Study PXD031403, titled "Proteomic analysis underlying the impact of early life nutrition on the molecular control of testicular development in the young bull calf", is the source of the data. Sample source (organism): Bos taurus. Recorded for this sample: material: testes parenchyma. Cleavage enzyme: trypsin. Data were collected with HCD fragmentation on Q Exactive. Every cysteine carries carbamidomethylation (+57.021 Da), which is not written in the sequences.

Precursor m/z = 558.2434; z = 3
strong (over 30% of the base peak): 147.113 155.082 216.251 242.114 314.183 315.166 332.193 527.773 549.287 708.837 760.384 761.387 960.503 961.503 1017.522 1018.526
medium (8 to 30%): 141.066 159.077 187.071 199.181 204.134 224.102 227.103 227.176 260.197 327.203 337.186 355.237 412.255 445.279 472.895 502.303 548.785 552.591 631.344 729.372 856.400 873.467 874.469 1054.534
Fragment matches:
147.113  y1
729.372  y7
1054.534  y10
527.773  y10^2
187.071  b2
159.077  a2
Top hit: ADSDDDPEVGAGLHM[Oxidation]K
Conf.: 0.90
Other candidates: -
Precursor mass error: +2.2 ppm | Explained intensity: 11% | Backbone bonds with an ion: 4 of 15 | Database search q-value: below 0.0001 | Protein's organism: Bos taurus | Neutral mass: 1671.708 Da